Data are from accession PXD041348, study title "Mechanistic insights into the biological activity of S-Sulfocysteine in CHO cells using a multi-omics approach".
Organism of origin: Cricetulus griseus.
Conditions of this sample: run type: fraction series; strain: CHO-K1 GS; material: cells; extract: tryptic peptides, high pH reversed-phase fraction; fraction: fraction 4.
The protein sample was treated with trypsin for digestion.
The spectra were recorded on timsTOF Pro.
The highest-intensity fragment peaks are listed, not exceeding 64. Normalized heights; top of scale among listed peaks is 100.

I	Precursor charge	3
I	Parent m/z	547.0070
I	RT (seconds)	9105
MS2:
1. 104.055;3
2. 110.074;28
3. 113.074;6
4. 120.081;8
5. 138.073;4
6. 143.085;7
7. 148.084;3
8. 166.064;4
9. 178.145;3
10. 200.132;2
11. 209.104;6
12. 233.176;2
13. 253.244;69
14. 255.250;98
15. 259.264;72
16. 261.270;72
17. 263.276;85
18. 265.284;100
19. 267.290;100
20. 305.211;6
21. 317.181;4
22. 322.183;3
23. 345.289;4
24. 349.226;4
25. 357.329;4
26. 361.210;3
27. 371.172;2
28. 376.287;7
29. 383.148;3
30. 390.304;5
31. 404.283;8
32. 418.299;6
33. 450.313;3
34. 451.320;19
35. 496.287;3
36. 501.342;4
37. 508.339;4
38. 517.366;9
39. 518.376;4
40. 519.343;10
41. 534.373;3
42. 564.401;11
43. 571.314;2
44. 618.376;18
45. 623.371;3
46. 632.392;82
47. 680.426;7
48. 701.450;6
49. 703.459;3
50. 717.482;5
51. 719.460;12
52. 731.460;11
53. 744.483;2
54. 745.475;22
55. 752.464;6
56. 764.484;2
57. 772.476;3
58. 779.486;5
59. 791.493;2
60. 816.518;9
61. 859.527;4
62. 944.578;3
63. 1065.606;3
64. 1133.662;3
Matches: {"(tmtpro)-VLDIAAGMIK(tmtpro)": 0.99}
Formula: C62[13C]14H133N13[15N]4O19S
Calculated mass: 1638.0035 Da
Precursor error: -2.7 ppm
Share of listed intensity explained: 20%
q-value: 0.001
Interpreted peaks: 451.320 = y1; 564.401 = y2; 752.464 = y4; 618.376 = y9(2+); 404.283 = b1; 517.366 = b2; 632.392 = b3; 745.475 = b4; 816.518 = b5; 944.578 = b7; 376.287 = a1; 717.482 = a4; 104.055 = imm M